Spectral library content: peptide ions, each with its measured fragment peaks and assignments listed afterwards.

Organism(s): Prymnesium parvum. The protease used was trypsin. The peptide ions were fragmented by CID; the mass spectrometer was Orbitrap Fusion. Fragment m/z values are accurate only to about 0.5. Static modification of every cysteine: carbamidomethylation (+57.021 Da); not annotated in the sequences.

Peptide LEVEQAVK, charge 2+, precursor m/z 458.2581
1. 136.1 1.83
2. 143.1 5.11
3. 147.1 8.48 (y1)
4. 175.1 1.95
5. 185.1 1.46
6. 197.1 1.90
7. 199.2 10.28
8. 200.3 2.47
9. 213.2 5.95
10. 215.1 29.79 (a2)
11. 227.2 15.20
12. 228.2 2.92
13. 229.1 1.39
14. 232.2 1.65
15. 243.1 51.07 (b2)
16. 246.2 6.95 (y2)
17. 272.2 1.64
18. 284.1 4.39
19. 307.1 1.58
20. 312.2 5.63
21. 317.3 3.53 (y3)
22. 342.1 5.61 (b3)
23. 344.7 45.24
24. 345.2 22.57
25. 345.9 1.35
26. 364.7 1.41
27. 386.2 4.75
28. 386.7 13.64
29. 387.2 7.95
30. 409.2 2.44
31. 422.2 2.86
32. 435.2 1.75
33. 436.2 2.59
34. 440.4 17.19
35. 441.3 1.61
36. 443.4 2.25
37. 445.4 4.21 (y4)
38. 446.3 3.02
39. 448.7 11.00
40. 449.3 16.13 (precursor-H2O++)
41. 449.9 3.38
42. 451.8 5.59
43. 452.2 7.24
44. 479.2 2.27
45. 480.2 3.20
46. 548.6 1.34
47. 574.3 22.61 (y5)
48. 577.7 1.91
49. 601.3 1.62
50. 608.4 3.16
51. 609.3 4.24
52. 670.4 1.64 (b6)
53. 673.4 100.00 (y6)
54. 674.4 1.48 (y6 M+1)
55. 688.3 28.03
56. 689.3 12.34
57. 769.5 7.70 (b7)
58. 771.3 2.21
59. 771.7 1.54
60. 772.4 19.97
61. 773.3 5.27
62. 773.7 3.48
63. 802.4 4.41 (y7)
64. 802.9 1.51
ID confidence: almost certain, 99%

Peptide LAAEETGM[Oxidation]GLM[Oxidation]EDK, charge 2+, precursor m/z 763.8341
1. 302.2 8.95
2. 330.2 14.09
3. 344.3 10.05
4. 373.1 14.21 (y3-H2O)
5. 385.0 11.97
6. 391.1 16.38 (y3)
7. 411.3 10.30
8. 462.8 10.57
9. 486.2 11.54 (a5)
10. 489.4 9.81
11. 493.2 9.03
12. 496.2 10.05 (b5-H2O)
13. 514.3 23.91 (b5)
14. 516.3 15.38
15. 528.7 11.24
16. 538.2 27.25 (y4)
17. 575.4 9.95
18. 589.2 14.71
19. 597.2 16.53
20. 599.3 11.91
21. 615.3 12.43 (b6)
22. 617.2 20.65
23. 627.2 16.06
24. 636.2 20.26
25. 639.8 14.34
26. 662.7 13.81
27. 671.3 11.76
28. 671.8 33.69 (y12++)
29. 672.4 10.62
30. 677.6 12.05
31. 688.1 16.33
32. 690.3 14.84 (y6-H2O)
33. 698.5 10.58
34. 708.5 34.91 (y6)
35. 709.4 10.60 (y6 M+1)
36. 710.9 9.76
37. 713.8 15.39
38. 719.3 17.09
39. 719.6 20.63
40. 723.3 13.26
41. 727.6 15.08
42. 731.8 36.87
43. 745.4 100.00
44. 746.0 10.74
45. 746.6 17.92
46. 751.0 9.87
47. 751.8 12.48
48. 754.3 13.38
49. 754.9 61.28 (precursor-H2O++)
50. 801.5 10.28 (b8-H2O)
51. 819.7 17.46
52. 829.8 12.81
53. 848.7 9.28
54. 855.3 20.17 (y7)
55. 863.4 9.64
56. 893.4 14.60
57. 912.4 47.31 (y8)
58. 989.6 22.50 (b10)
59. 1013.2 14.12
60. 1013.5 70.70 (y9)
61. 1120.6 10.46
62. 1142.4 26.95 (y10)
63. 1142.7 18.49
64. 1380.4 17.05 (b13)
ID confidence: almost certain, 99%

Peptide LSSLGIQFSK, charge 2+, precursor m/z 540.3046
1. 173.1 5.30 (a2)
2. 188.1 6.36
3. 201.1 19.12 (b2)
4. 205.0 21.86
5. 234.2 5.12 (y2)
6. 270.1 16.24 (b3-H2O)
7. 288.2 5.96 (b3)
8. 300.1 3.92
9. 318.1 22.89
10. 319.1 4.10
11. 355.3 7.26
12. 373.3 10.76 (a4)
13. 381.3 15.30 (y3)
14. 383.3 14.83 (b4-H2O)
15. 401.2 10.82 (b4)
16. 403.3 8.25
17. 431.3 100.00 (y8-H2O++)
18. 431.7 5.35
19. 432.3 8.16
20. 440.2 7.75
21. 445.7 14.48
22. 446.2 9.63
23. 458.2 8.06 (b5)
24. 462.3 6.46
25. 463.1 7.45
26. 470.4 4.95
27. 483.9 5.21 (y9++)
28. 490.2 11.14
29. 490.7 12.09
30. 491.2 4.03
31. 502.3 10.00
32. 507.8 5.47
33. 508.4 7.87
34. 509.3 26.00 (y4)
35. 511.2 6.61
36. 511.6 4.31
37. 518.3 4.50
38. 522.3 40.31
39. 530.7 25.63
40. 531.2 74.61 (precursor-H2O++)
41. 531.9 4.38
42. 534.0 4.38
43. 553.4 7.97 (b6-H2O)
44. 571.4 6.48 (b6)
45. 577.3 15.45
46. 622.4 14.16 (y5)
47. 648.3 30.47
48. 649.3 14.14
49. 678.3 9.09
50. 679.4 78.76 (y6)
51. 680.4 6.70 (y6 M+1)
52. 681.6 3.90
53. 688.2 5.04
54. 699.4 4.80 (b7)
55. 761.4 29.37
56. 762.4 17.91
57. 792.5 14.36 (y7)
58. 840.3 4.06
59. 874.5 24.35
60. 875.5 24.35
61. 879.5 53.37 (y8)
62. 890.5 4.08
63. 933.4 6.62 (b9)
64. 966.5 6.84 (y9)
ID confidence: almost certain, 99%

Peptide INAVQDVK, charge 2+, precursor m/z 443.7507
1. 129.2 8.01 (y1-H2O)
2. 130.2 6.45
3. 136.1 4.08
4. 147.1 11.93 (y1)
5. 171.2 4.34
6. 183.1 6.82
7. 187.1 6.41
8. 199.3 5.13
9. 200.2 5.55 (a2)
10. 201.1 5.95
11. 211.1 8.40 (b2-NH3)
12. 212.2 4.73
13. 218.1 7.28
14. 226.1 3.95
15. 227.3 6.77
16. 228.2 66.94 (b2)
17. 229.1 28.27
18. 244.1 14.50
19. 246.2 38.92 (y2)
20. 247.2 16.80
21. 260.2 8.16
22. 264.1 4.09
23. 299.2 27.54 (b3)
24. 300.1 17.13
25. 353.2 5.51
26. 354.3 10.10
27. 361.2 10.38 (y3)
28. 362.2 6.83
29. 381.2 9.70 (b4-NH3)
30. 382.2 5.62
31. 387.7 4.31
32. 398.3 6.60 (b4)
33. 399.3 10.15
34. 413.3 4.74
35. 421.2 5.06
36. 426.3 10.41
37. 426.9 4.40
38. 429.1 4.12
39. 429.6 3.99
40. 435.2 35.89 (precursor-H2O++)
41. 435.8 85.50
42. 436.3 14.54
43. 489.3 25.81 (y4)
44. 490.3 29.35
45. 491.2 7.35
46. 560.2 8.47
47. 561.3 13.54
48. 567.2 8.17
49. 588.3 9.77 (y5)
50. 589.3 25.10
51. 624.3 7.77 (b6-NH3)
52. 625.4 10.42
53. 641.4 10.44 (b6 or y6-H2O)
54. 642.4 29.05 (y6-NH3)
55. 643.3 8.76 (y6-NH3 M+1)
56. 659.4 32.47 (y6)
57. 660.4 100.00
58. 661.4 27.83
59. 701.3 6.54
60. 724.4 6.51
61. 741.5 5.33
62. 773.4 3.95 (y7)
63. 774.5 30.83
64. 775.4 6.47
ID confidence: almost certain, 99%